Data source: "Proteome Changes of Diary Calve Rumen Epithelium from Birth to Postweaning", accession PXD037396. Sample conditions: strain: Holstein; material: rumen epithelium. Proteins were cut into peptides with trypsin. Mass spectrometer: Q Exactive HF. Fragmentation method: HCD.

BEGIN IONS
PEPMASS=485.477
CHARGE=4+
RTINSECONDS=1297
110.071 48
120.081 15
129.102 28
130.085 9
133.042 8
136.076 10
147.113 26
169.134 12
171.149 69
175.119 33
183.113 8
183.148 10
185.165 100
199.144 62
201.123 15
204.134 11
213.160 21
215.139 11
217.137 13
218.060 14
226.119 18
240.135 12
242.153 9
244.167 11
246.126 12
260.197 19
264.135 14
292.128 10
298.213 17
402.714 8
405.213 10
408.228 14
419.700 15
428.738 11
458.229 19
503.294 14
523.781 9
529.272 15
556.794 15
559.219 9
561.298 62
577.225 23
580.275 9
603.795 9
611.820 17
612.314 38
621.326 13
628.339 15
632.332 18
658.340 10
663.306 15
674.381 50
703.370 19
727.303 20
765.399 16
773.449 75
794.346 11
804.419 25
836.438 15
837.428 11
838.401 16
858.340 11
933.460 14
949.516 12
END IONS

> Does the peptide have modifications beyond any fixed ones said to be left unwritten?
Yes, the peptide carries carbamidomethylation on C8.

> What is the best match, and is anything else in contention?
- KMDDSVGC(cam)LETAEEAKR | near certain

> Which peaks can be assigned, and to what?
175.119 = y1, 804.419 = y7, 577.225 = b5, 703.370 = y6, 458.229 = y8-18^2, 632.332 = y5, 933.460 = y8, 503.294 = y4, 603.795 = y10^2, 559.219 = b5-18, 523.781 = y9^2, 402.714 = y7^2, 133.042 = imm. C(cam)
Probable second peptide in the scan: VIQYLAHVASSHK [z=3] - 147.113 = y1, 213.160 = b2, 529.272 = y5, 628.339 = y6, 765.399 = y7, 836.438 = y8, 949.516 = y9